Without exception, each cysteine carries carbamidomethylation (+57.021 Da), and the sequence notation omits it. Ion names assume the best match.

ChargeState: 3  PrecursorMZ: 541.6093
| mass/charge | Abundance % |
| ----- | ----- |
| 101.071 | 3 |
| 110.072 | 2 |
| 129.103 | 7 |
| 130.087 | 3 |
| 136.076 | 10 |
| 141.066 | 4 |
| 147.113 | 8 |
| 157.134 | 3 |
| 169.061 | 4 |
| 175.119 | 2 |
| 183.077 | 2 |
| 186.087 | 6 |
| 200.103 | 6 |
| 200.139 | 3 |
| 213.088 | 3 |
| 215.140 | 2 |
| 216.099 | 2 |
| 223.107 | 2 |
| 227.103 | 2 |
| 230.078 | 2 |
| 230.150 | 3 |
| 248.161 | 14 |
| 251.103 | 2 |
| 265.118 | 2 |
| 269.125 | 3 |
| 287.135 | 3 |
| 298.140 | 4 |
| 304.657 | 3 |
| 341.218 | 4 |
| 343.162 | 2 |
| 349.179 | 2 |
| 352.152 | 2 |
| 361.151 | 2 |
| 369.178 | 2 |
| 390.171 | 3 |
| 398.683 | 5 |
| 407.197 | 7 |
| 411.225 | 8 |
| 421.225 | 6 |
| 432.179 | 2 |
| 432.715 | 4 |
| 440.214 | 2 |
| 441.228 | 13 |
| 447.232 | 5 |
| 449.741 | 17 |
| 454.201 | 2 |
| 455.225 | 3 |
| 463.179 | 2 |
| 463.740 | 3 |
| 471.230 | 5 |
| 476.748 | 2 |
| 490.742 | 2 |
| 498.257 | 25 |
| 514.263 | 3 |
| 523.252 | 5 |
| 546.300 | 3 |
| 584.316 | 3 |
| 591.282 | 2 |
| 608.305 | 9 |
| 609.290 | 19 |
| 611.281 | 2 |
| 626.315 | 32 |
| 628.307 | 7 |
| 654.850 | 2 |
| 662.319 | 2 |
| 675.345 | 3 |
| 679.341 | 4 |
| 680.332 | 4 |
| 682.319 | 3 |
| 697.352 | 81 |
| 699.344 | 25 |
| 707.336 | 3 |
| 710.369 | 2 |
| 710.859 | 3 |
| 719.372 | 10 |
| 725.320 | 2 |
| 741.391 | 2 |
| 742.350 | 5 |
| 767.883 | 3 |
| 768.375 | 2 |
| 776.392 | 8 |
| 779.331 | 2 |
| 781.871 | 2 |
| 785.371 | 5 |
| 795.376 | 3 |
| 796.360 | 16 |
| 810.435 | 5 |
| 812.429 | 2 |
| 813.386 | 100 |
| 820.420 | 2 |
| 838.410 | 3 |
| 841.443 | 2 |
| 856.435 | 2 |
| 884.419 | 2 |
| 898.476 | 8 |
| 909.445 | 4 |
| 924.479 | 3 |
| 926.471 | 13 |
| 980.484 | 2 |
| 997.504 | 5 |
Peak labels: 147.113 [y1 +K], 248.161 [y2 +T], 411.225 [y3 +Y], 498.257 [y4 +S], 626.315 [y5 +Q], 697.352 [y6 +A], 349.179 [y6++], 810.435 [y7 +I], 924.479 [y8 +N], 654.850 [y11++ +RID], 719.372 [y12++ +E], 776.392 [y13++ +N], 186.087 [b2 +AN], 471.230 [b4 +ER], 584.316 [b5 +I], 699.344 [b6 +D], 813.386 [b7 +N], 407.197 [b7++], 926.471 [b8 +I], 463.740 [b8++], 997.504 [b9 +A], 129.103 [y1-H2O], 130.087 [y1-NH3], 230.150 [y2-H2O], 608.305 [y5-H2O], 609.290 [y5-NH3], 304.657 [y5-H2O++], 679.341 [y6-H2O], 680.332 [y6-NH3], 710.369 [y12-H2O++], 710.859 [y12-NH3++], 767.883 [y13-NH3++], 169.061 [b2-NH3], 454.201 [b4-NH3], 682.319 [b6-NH3], 795.376 [b7-H2O], 796.360 [b7-NH3], 398.683 [b7-NH3++], 909.445 [b8-NH3], 455.225 [b8-NH3++], 980.484 [b9-NH3], 490.742 [b9-NH3++], 287.135 [a3], 898.476 [a8], 200.103 [internal-AQ], 216.099 [internal-QS], 223.107 [internal-SY-CO], 230.078 [internal-DN], 251.103 [internal-SY], 265.118 [internal-YT], 343.162 [internal-IDN], 352.152 [internal-SYT], 514.263 [internal-ERID], 101.071 [immonium Q], 136.076 [immonium Y]
Candidate sequences:
1. ANERIDNIAQSYTK [99%]
Modified residues: none
Molecular formula: C68H111N21O25
Monoisotopic mass: 1621.8060 Da
Precursor mass error: +0.0 ppm
Matched intensity: 77%
Protein: Major outer membrane lipoprotein Lpp (lpp, Q9KNA6)
Organism: Vibrio cholerae
Stretches of unproven order: none
Another precursor seems to contribute: GSQHEFVYEVNTGR, 3+, precursor 541.59. Ions: 175.119 [y1], 447.232 [y4], 546.300 [y5], 675.345 [y6], 838.410 [y7]

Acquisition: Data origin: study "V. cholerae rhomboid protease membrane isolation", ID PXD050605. The analysed material came from Vibrio cholerae O1 biovar El Tor str. N16961. Cells lysed by French Press, membranes pelleted by ultracentrifugation, SDS-PAGE gel cut into 10 bands, in-gel trypsin digestion, nanoLC-MS/MS on Orbitrap Fusion Lumos, data-dependent acquisition. Sample details: strain: N16961; material: membrane fraction; fraction: gel band 10. The protease here was trypsin. MS/MS acquired on Orbitrap Fusion Lumos.